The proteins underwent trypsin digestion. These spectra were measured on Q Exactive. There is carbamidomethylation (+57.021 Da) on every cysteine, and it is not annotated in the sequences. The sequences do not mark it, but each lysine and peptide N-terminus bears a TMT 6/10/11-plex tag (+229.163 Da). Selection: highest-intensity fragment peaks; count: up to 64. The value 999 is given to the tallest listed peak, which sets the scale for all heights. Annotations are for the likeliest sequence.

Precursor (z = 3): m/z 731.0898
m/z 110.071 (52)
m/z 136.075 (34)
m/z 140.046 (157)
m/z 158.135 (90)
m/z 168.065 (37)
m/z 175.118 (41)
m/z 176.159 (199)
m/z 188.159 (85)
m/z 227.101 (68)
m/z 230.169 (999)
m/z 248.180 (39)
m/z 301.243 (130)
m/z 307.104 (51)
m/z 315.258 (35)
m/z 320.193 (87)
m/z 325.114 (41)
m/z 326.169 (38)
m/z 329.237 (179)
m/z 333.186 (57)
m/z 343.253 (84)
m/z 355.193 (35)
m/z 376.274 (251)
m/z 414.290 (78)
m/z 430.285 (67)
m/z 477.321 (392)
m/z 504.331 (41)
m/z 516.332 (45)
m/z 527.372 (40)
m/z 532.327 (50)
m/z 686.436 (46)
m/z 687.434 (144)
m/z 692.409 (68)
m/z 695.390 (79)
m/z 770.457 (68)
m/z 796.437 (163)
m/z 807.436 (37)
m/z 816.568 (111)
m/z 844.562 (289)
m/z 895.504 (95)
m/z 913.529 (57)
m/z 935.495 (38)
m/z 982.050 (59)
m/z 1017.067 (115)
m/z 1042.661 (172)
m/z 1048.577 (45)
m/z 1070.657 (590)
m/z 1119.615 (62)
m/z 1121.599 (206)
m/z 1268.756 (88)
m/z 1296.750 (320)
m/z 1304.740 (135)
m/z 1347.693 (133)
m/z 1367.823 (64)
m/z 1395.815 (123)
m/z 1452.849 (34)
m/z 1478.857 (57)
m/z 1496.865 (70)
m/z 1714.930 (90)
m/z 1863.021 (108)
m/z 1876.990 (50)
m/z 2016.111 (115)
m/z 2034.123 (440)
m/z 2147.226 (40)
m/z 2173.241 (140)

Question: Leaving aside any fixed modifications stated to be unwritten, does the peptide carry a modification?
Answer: Yes. Modification(s): dioxidation on W11.

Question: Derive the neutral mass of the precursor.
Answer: Mass (neutral) 2190.248 Da, computed as (m/z − 1.00728) × 3.

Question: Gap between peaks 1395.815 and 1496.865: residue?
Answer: Here the gap is 101.050, a match for threonine (T) with its residue mass of 101.048.

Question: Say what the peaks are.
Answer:
376.274 y1 +K
477.321 y2 +T
695.390 y3 +W(diox)
796.437 y4 +T
895.504 y5 +V
1121.599 y7 +PE
1347.693 y9 +PE
1863.021 y12 +TGK
329.237 b1 +V
430.285 b2 +T
844.562 b4 +GK
1070.657 b6 +PE
1296.750 b8 +PE
1395.815 b9 +V
1496.865 b10 +T
1714.930 b11 +W(diox)
1478.857 b10-H2O
301.243 a1
816.568 a4
1042.661 a6
1268.756 a8
1367.823 a9
227.101 int(PE)
326.169 int(PEV)
516.332 int(TGK)
230.169 whole tag

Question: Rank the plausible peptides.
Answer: VTGKPEPEVTW(diox)TK (prob. 0.90)

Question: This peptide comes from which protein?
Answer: Ig-like domain-containing protein (NEMVEDRAFT_v1g80763, A7RGM1), residues 493 to 505.

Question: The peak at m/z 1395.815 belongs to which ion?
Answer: Identity of m/z 1395.815: b9 - the first 9 residues (VTGKPEPEV), charge 1+.

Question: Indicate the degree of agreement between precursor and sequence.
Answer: That is an error of -1.3 ppm, since the calculated m/z is 731.0908.

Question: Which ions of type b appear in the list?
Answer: b1, b2, b4, b6, b8, b9, b10 and b11.